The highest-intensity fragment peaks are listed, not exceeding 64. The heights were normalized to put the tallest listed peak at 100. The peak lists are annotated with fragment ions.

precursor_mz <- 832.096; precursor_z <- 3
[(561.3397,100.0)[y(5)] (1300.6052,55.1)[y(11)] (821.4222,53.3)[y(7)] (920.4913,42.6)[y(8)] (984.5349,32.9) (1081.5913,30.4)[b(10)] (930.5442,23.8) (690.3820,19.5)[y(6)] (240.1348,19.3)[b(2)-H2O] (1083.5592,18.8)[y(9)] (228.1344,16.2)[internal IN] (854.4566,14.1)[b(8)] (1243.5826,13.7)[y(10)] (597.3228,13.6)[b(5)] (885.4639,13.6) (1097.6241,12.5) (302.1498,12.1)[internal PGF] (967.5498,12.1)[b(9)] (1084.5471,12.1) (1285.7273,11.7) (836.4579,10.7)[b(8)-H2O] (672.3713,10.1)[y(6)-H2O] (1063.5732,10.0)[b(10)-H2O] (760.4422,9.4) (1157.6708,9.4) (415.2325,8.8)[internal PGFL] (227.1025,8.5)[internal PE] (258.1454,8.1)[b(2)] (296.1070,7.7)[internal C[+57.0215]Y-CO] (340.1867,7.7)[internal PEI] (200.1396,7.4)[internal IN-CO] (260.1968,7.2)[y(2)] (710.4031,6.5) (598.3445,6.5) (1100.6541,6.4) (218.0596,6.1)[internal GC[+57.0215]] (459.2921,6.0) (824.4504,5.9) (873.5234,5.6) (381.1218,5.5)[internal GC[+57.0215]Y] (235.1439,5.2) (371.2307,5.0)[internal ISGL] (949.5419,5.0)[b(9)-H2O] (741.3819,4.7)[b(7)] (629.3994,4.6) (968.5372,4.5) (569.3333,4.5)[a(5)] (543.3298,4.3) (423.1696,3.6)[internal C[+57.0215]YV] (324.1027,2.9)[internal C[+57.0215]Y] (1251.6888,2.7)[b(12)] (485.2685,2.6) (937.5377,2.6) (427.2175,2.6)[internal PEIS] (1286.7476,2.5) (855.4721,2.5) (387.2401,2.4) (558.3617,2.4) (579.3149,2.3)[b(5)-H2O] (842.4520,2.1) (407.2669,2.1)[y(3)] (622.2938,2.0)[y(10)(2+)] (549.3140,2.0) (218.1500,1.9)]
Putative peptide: EKPEISGLINIGC[+57.0215]YVMEPGFLK
Match confidence: 99%
Modifications: carbamidomethylation on C13
Elemental formula: C113H180N26O33S2
Calculated mass: 2493.2648 Da
Intensity explained: 73%
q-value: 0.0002
Source protein: Nucleotidyl-transferase (NVIE_006800, A0A060HHV8)
Species: Nitrososphaera viennensis
Observed mass: 2493.266 Da
Order not shown by the fragments: E1-K2, P3-I5, S6-G7, P18-G19, L21-K22

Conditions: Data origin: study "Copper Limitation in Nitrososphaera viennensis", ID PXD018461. Species of origin: Nitrososphaera viennensis EN76. Sample conditions: strain: EN76; material: cells; treatment: copper limitation (TETA chelator); time: 13 days; extract: TRIzol protein extract. The digest was prepared with trypsin. What were the spectra measured on? Q Exactive Plus. The peak lists were processed by MaxQuant, which moves fragments of known charge to their 1+ m/z.